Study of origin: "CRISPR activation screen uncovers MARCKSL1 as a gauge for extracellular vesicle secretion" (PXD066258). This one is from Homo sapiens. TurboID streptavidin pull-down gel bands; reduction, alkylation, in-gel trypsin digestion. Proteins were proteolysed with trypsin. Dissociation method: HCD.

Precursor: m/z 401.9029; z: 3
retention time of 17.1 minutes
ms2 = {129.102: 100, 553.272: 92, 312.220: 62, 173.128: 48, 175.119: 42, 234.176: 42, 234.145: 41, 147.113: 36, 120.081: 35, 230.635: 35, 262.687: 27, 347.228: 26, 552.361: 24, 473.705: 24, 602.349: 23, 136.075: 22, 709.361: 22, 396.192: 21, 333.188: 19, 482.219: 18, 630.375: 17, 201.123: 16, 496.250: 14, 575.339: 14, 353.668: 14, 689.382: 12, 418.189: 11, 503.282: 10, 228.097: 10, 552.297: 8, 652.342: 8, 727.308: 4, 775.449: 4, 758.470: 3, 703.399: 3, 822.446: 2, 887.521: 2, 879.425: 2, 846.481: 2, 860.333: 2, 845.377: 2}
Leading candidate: RKPLGVGYSAR
Estimated probability: 0.99
Precursor mass error: -1.3 ppm; Bond coverage: 7 of 10; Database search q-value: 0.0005; Observed mass: 1202.687 Da
Identified fragments:
175.119 y1
333.188 y3
496.250 y4
553.272 y5
652.342 y6
709.361 y7
822.446 y8
552.361 b5
602.349 precursor^2
136.075 immonium Y